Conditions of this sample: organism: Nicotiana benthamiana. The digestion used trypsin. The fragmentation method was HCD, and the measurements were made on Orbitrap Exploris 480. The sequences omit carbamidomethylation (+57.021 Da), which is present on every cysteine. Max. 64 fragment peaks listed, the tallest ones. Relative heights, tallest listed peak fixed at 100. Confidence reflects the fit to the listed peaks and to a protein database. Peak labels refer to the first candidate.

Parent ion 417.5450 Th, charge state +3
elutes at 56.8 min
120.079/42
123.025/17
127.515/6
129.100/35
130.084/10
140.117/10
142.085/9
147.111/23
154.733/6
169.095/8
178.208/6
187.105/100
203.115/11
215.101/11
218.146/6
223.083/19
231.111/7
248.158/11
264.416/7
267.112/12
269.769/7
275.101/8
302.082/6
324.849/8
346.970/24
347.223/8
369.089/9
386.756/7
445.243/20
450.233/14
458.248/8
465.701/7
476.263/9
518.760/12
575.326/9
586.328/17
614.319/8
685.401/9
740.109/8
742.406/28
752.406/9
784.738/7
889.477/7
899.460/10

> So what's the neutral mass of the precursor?
That works out to 1249.613 Da: (m/z − 1.00728) × 3.

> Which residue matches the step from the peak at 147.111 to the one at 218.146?
Gap of 71.035 observed, consistent with residue mass 71.037 for alanine (A).

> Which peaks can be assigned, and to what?
147.111 -> y1+ +K | 218.146 -> y2+ +A | 586.328 -> y5+ +DRP | 742.406 -> y7+ +GV | 889.477 -> y8+ +F | 445.243 -> y8++ | 518.760 -> y9++ +M[+15.9949] | 215.101 -> b2+ +DV | 129.100 -> y1-H2O+ | 130.084 -> y1-NH3+ | 187.105 -> a2+ | 169.095 -> internal-PA | 120.079 -> Imm-F

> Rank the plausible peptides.
DVM[+15.9949]FGVDRPAK, firm

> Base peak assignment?
m/z: 187.105 | Ion: a2+ | Description: the first 2 residues (DV), charge 1+, minus CO

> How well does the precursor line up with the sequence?
With a calculated m/z of 417.5448, the error comes to +0.5 ppm.

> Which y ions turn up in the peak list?
y1, y2, y5, y7, y8 and y9.